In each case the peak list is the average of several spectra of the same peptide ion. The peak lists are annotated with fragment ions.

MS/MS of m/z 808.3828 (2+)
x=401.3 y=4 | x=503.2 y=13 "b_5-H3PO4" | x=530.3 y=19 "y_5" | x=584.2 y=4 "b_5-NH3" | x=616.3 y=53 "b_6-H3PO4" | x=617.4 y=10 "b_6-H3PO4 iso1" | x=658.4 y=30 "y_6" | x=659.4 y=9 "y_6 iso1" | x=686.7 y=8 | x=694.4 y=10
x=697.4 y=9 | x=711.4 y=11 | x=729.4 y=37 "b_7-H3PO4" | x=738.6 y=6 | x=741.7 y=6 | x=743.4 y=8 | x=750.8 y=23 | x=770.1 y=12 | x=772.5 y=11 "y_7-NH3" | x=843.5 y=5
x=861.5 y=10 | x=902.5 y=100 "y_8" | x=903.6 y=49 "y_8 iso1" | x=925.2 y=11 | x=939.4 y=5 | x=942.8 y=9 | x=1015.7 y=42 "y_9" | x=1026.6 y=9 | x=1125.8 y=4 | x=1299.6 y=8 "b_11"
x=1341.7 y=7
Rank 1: T[+79.9663]NSSMIIMQNVIGK
Match confidence: likely
Also possible: TNS[+79.9663]SMIIMQNVIGK - unlikely; TNSS[+79.9663]MIIMQNVIGK - unlikely
These differ only in where the modification sits.

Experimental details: Sample from Plasmodium falciparum. Dissociation method: CID. Fragment tolerance: 0.5 m/z.